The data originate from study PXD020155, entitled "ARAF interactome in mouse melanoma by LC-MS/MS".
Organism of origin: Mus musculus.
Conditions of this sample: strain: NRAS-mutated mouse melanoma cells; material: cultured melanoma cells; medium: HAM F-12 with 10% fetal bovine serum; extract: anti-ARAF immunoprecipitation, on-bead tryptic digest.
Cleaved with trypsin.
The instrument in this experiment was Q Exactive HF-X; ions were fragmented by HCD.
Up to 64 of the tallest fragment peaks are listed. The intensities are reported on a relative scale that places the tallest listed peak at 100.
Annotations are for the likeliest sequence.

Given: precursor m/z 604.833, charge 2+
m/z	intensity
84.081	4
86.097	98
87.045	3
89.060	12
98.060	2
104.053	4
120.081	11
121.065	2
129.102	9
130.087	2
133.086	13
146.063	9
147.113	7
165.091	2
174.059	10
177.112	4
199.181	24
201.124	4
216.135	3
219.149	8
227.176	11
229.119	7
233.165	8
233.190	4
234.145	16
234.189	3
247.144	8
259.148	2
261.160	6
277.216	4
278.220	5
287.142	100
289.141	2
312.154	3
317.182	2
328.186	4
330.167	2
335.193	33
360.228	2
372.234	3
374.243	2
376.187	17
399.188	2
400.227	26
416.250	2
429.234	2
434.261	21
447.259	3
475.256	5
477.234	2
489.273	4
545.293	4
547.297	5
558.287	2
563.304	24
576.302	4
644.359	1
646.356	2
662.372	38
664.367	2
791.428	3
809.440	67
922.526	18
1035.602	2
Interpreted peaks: 147.113 (y1 +K) | 234.145 (y2 +S) | 335.193 (y3 +T) | 434.261 (y4 +V) | 563.304 (y5 +E) | 662.372 (y6 +V) | 809.440 (y7 +F) | 922.526 (y8 +L) | 1035.602 (y9 +L) | 174.059 (b1 +[+42.0106]-M) | 287.142 (b2 +L) | 400.227 (b3 +L) | 547.297 (b4 +F) | 129.102 (y1-H2O) | 130.087 (y1-NH3) | 216.135 (y2-H2O) | 317.182 (y3-H2O) | 416.250 (y4-H2O) | 545.293 (y5-H2O) | 644.359 (y6-H2O) | 791.428 (y7-H2O) | 146.063 (a1) | 259.148 (a2) | 372.234 (a3) | 199.181 (int LL-CO) | 201.124 (int VT) | 219.149 (int FV-CO) | 227.176 (int LL) | 229.119 (int VE) | 233.165 (int LF-CO) | 247.144 (int FV) | 261.160 (int LF) | 312.154 (int EVT-H2O) | 328.186 (int VEV) | 330.167 (int EVT) | 360.228 (int LFV) | 374.243 (int LLF) | 376.187 (int FVE) | 429.234 (int VEVT) | 475.256 (int FVEV) | 489.273 (int LFVE) | 84.081 (immonium K-NH3) | 86.097 (immonium L/I) | 104.053 (immonium M) | 120.081 (immonium F)
Top candidate: [+42.0106]-MLLFVEVTSK
Probability: 99%
Lower-ranked matches: none
PTMs: acetylation on the N-terminus
Calculated monoisotopic mass: 1207.6522 Da
Matched intensity: 90%
Protein match: La-related protein 4 (Larp4, Q8BWW4)
Location: 1-10
Taxon: Mus musculus